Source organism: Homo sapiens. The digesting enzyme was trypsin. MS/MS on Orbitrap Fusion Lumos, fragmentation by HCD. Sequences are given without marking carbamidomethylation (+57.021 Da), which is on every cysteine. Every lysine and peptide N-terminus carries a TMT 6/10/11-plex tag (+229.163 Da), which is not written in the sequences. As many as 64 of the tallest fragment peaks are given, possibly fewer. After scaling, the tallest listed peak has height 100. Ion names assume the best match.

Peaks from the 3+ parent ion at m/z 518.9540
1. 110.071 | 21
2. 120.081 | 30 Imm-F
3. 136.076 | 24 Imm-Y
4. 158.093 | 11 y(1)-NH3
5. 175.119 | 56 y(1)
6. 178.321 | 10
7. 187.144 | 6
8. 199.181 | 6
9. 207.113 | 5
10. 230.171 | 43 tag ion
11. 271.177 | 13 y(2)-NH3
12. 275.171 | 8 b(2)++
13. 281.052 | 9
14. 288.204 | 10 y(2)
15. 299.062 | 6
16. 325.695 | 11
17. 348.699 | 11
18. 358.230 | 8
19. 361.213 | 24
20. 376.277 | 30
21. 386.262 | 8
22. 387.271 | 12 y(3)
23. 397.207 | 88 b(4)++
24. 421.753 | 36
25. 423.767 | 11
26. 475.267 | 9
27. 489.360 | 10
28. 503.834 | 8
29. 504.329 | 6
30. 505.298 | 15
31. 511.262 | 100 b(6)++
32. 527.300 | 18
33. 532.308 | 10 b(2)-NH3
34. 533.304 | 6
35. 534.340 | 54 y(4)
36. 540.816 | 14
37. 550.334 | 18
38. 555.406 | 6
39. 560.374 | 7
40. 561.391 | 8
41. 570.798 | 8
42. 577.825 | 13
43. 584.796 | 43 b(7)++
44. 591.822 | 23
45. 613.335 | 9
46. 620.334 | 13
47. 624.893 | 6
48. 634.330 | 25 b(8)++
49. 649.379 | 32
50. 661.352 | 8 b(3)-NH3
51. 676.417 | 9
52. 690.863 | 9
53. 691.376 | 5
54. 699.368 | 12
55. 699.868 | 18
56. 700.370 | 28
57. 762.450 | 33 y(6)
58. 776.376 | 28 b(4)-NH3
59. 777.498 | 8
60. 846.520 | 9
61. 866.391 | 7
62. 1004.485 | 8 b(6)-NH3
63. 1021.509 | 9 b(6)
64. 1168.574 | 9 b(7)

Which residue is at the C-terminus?
Arginine [R].

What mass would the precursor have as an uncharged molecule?
Evaluating 3 × (m/z − 1.00728) gives 1553.840 Da.

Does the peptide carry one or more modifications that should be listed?
No modification to report.

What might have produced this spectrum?
YREDLDFVLR (very high)

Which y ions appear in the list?
y1, y2, y3, y4 and y6.

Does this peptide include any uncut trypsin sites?
1, namely after R2.

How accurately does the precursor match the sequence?
The theoretical value, m/z 518.9541, yields a relative error of -0.2 ppm.

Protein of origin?
Multidrug resistance-associated protein 1 (ABCC1, P33527), residues 1302 to 1311.